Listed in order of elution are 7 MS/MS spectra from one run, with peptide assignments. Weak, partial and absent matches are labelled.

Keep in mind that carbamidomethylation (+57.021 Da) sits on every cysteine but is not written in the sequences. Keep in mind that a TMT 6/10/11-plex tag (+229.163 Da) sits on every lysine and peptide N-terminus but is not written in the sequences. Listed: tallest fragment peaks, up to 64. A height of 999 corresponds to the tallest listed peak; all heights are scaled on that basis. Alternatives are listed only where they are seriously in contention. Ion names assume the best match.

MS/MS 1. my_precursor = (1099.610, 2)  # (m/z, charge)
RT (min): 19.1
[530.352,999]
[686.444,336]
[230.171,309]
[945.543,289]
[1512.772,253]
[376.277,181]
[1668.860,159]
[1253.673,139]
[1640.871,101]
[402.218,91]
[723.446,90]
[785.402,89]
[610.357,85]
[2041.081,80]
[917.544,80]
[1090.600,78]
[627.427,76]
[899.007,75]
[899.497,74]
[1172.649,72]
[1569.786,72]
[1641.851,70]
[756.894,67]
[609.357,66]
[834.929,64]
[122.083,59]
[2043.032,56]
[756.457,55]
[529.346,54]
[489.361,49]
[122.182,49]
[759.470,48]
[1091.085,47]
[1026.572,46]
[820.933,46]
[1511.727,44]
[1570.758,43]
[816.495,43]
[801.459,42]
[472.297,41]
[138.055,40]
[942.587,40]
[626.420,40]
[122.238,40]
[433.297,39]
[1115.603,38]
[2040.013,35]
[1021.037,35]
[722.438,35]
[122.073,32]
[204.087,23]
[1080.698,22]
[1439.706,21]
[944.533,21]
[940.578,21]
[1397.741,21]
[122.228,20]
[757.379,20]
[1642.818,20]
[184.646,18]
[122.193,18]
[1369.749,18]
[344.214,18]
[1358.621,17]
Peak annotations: whole tag at 230.17, y1 at 376.28, b2 at 402.22, y2 at 433.30, y3 at 530.35, y5 at 686.44, b12(2+) at 756.89, b3 at 759.47, b13(2+) at 785.40, y6 at 801.46, b4 at 816.50, b14(2+) at 834.93, y15(2+) at 899.01, a5 at 917.54, b5 at 945.54, y9 at 1026.57, prec-H2O(2+) at 1090.60, prec-NH3(2+) at 1091.09, b7 at 1115.60, b8 at 1172.65, y12 at 1253.67, a11 at 1369.75, b11 at 1397.74, y14 at 1439.71, b12 at 1512.77, b13 at 1569.79, a14 at 1640.87, b14 at 1668.86
Candidate: GDKGEP(ox)GGPGADGVPGK
Estimated probability: 75%
Observed mass: 2197.205 Da

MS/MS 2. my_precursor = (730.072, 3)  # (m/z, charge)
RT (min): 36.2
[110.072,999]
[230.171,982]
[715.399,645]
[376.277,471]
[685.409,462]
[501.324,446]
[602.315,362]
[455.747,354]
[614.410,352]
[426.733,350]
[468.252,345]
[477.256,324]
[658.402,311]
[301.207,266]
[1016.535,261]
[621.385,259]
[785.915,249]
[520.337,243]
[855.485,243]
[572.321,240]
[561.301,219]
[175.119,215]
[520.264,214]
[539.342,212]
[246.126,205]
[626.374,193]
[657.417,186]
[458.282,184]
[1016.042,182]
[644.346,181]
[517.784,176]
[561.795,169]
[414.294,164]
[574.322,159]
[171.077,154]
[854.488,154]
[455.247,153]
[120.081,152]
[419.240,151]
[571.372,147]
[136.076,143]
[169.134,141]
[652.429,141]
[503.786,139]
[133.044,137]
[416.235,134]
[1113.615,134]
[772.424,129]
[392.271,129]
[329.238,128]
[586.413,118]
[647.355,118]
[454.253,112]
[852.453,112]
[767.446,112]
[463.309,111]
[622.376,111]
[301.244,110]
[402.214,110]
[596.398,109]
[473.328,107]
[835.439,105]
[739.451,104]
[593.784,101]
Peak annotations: imm(F) at 120.08, imm(Y) at 136.08, y1 at 175.12, whole tag at 230.17, a1 at 301.24, b1 at 329.24, y3-NH3 at 402.21, y3 at 419.24, b2 at 458.28, a3 at 501.32, b6-NH3(2+) at 574.32, b4 at 644.35, b7(2+) at 647.36, y10(2+) at 772.42, b9(2+) at 785.92, b10(2+) at 835.44
Candidate: VEADKYEYNVVPFR isolated at M+1
Estimated probability: 80%
Observed mass: 2187.194 Da (M+1 peak)

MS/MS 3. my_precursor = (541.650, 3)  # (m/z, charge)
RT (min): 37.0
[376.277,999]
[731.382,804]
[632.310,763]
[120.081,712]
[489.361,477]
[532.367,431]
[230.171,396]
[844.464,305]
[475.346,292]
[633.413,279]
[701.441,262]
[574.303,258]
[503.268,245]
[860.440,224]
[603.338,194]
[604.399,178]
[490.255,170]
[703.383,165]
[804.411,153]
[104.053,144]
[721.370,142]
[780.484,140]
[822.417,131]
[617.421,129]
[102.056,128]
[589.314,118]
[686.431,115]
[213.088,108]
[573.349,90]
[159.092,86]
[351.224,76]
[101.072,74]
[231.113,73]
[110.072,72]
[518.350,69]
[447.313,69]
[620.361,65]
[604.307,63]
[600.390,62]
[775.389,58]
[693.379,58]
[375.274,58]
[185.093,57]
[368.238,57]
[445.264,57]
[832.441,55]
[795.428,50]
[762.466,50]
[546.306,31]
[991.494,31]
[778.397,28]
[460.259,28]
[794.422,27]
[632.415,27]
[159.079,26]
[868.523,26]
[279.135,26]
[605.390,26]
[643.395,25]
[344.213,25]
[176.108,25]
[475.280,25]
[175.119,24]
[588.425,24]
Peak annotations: imm(E) at 102.06, imm(F) at 120.08, whole tag at 230.17, b1 at 344.21, y4(2+) at 351.22, y1 at 376.28, b2 at 445.26, y2 at 489.36, a3 at 546.31, b3 at 574.30, a4 at 693.38, y4 at 701.44, b4 at 721.37, a5 at 794.42, a5+i at 795.43, b5-H2O at 804.41, b5 at 822.42
Candidate: NTEFTVPDLK isolated at M+1
Estimated probability: 99%
Calculated mass: 1620.9129 Da
Intensity explained: 39%
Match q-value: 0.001
Observed mass: 1621.928 Da (M+1 peak)

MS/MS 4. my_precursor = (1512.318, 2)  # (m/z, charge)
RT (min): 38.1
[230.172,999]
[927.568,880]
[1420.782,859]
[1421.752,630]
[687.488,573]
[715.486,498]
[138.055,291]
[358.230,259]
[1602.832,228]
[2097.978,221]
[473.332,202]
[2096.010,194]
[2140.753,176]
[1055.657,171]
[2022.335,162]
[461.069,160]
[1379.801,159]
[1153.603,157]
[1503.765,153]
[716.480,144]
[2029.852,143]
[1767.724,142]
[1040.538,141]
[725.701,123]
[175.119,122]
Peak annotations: y1 at 175.12, whole tag at 230.17, b1 at 358.23, a2 at 687.49, b2 at 715.49, b4 at 927.57, y9 at 1040.54, y10 at 1153.60, y13 at 1420.78, b10 at 1602.83
Candidate: QKPDGVFQEDAPVIHQEMIGGLR isolated at M+1
Estimated probability: 90%
Calculated mass: 3021.6112 Da
Intensity explained: 61%
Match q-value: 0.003
Observed mass: 3022.621 Da (M+1 peak)

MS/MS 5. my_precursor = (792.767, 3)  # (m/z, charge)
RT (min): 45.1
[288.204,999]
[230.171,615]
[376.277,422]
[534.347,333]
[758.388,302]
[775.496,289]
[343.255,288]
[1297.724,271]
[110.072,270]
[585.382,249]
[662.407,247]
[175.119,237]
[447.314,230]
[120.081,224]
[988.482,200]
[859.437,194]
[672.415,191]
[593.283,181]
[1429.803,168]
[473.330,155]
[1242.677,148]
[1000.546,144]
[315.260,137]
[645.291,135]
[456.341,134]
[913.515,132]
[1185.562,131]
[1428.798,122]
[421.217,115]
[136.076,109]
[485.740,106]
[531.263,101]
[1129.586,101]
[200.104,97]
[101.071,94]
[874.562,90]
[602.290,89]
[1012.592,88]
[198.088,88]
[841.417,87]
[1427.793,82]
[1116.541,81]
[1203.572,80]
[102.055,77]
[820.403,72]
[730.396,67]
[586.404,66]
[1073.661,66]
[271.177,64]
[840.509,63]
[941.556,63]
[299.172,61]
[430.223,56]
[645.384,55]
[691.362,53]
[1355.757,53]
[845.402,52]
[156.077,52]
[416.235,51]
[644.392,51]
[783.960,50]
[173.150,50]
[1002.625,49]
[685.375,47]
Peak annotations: imm(Q) at 101.07, imm(E) at 102.06, whole tag at 230.17, int. VAQ at 299.17, y1 at 376.28, b2 at 416.24, y2 at 447.31, b3 at 531.26, y3 at 534.35, y4-H2O at 644.39, y4-NH3 at 645.38, y4 at 662.41, a6 at 730.40, b6 at 758.39, y5 at 775.50, b7 at 859.44, y6 at 874.56, b8 at 988.48, y7 at 1002.63, y8 at 1073.66, b9 at 1116.54, b10-H2O at 1185.56, b10 at 1203.57
Candidate: ADDGGLTEQSVAQVLQSAK isolated at M+1
Estimated probability: 99%
Calculated mass: 2374.2746 Da
Intensity explained: 40%
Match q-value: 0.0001
Observed mass: 2375.279 Da (M+1 peak)

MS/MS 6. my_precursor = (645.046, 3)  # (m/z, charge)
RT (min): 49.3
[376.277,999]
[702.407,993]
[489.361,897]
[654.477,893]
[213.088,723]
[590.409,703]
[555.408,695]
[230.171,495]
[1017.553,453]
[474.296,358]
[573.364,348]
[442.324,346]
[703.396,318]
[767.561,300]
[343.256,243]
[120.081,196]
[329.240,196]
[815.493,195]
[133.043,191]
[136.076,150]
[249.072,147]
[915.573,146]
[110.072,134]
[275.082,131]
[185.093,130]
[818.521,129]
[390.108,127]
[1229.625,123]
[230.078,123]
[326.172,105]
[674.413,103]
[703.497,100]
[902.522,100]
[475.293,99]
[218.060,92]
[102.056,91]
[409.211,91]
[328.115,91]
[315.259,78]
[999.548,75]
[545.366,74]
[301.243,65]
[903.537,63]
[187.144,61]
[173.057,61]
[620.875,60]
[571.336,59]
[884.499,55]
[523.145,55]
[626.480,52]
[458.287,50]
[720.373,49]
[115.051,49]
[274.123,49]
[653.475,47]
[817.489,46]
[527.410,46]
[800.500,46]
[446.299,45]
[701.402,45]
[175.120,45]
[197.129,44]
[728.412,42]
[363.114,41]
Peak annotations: imm(E) at 102.06, int. DP-CO at 185.09, int. DP at 213.09, whole tag at 230.17, a1 at 315.26, int. PDL at 326.17, int. DPD at 328.12, b1 at 343.26, y1 at 376.28, a2 at 446.30, y6(2+) at 458.29, b2 at 474.30, y2 at 489.36, a3 at 545.37, b3 at 573.36, y3 at 590.41, a4 at 674.41, b4 at 702.41, y4 at 703.50, b5 at 815.49, y5 at 818.52, b6 at 902.52, y6 at 915.57, b7-H2O at 999.55, b7 at 1017.55, b9 at 1229.63
Candidate: LMVEISDPDLTLK isolated at M+1
Estimated probability: 99%
Calculated mass: 1931.1055 Da
Intensity explained: 60%
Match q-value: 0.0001
Observed mass: 1932.116 Da (M+1 peak)

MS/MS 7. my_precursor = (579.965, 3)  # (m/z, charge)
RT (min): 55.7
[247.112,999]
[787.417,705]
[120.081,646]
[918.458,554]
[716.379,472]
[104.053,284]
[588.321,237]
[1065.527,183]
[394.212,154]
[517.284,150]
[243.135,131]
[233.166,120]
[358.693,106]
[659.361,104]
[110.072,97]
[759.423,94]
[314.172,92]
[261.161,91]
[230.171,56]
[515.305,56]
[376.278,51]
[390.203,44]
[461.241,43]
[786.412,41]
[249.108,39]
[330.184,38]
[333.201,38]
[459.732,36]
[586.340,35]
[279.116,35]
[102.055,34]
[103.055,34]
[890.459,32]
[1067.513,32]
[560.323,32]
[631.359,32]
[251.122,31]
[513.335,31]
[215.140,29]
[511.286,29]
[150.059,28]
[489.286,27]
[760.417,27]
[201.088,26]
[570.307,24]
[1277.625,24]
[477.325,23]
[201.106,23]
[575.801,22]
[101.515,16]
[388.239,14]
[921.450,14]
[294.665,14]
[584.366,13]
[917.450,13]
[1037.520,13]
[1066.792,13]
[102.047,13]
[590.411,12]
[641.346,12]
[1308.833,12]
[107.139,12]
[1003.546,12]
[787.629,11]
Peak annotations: imm(E) at 102.06, imm(M) at 104.05, imm(F) at 120.08, y1 at 150.06, int. EA at 201.09, int. LE-CO at 215.14, whole tag at 230.17, int. FL-CO at 233.17, int. LE at 243.14, y2 at 247.11, int. MF-CO at 251.12, int. FL at 261.16, int. MF at 279.12, int. LEA at 314.17, b2 at 388.24, int. FLE at 390.20, int. FLEA at 461.24, a3 at 489.29, b3 at 517.28, a4 at 560.32, b4-H2O at 570.31, b4 at 588.32, a5 at 631.36, b5-H2O at 641.35, b5 at 659.36, b6 at 716.38, a7 at 759.42, b7 at 787.42, a8 at 890.46, b8 at 918.46, b9 at 1065.53
Candidate: GTEAAGAMFLEAIPM
Estimated probability: 99%
Calculated mass: 1736.8680 Da
Intensity explained: 83%
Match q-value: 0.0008
Observed mass: 1736.873 Da

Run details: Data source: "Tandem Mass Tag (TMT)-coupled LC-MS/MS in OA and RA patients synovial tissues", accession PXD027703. Organism(s): Homo sapiens. Conditions of this sample: run type: fraction series; material: synovial tissue; mixed groups: rheumatoid arthritis pools and osteoarthritis pools; extract: high pH reversed-phase peptide fraction. The sample was digested using trypsin. Acquisition details: instrument Q Exactive, fragmentation HCD.